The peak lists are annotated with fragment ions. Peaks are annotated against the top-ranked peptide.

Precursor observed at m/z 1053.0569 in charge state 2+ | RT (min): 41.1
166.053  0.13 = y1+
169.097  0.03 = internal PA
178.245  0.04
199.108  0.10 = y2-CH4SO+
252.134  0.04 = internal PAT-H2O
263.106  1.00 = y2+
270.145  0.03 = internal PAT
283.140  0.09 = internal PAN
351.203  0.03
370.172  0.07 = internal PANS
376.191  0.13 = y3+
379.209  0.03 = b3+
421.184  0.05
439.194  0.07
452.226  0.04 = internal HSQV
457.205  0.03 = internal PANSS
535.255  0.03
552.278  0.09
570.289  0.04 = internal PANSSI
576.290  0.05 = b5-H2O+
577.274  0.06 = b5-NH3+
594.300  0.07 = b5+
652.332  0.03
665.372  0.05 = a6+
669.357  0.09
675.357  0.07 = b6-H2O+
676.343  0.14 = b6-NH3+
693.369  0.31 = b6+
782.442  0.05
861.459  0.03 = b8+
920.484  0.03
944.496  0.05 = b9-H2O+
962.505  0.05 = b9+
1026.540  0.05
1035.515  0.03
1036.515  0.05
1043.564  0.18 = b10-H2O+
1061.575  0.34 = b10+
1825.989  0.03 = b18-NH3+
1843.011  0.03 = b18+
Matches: {"QLHSQVPATVPANSSIVLPM(ox)": "90%"}
Modified residues: oxidation on M20
Chemical formula: C92H153N25O29S
Error: +0.3 ppm
Matched intensity: 84%
Specificity: one end was not made by the enzyme

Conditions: The specimen is from Prevotella intermedia ATCC 25611 = DSM 20706. Recorded for this sample: strain: ATCC 25611. enzyme=trypsin. Instrument: Orbitrap Fusion Lumos.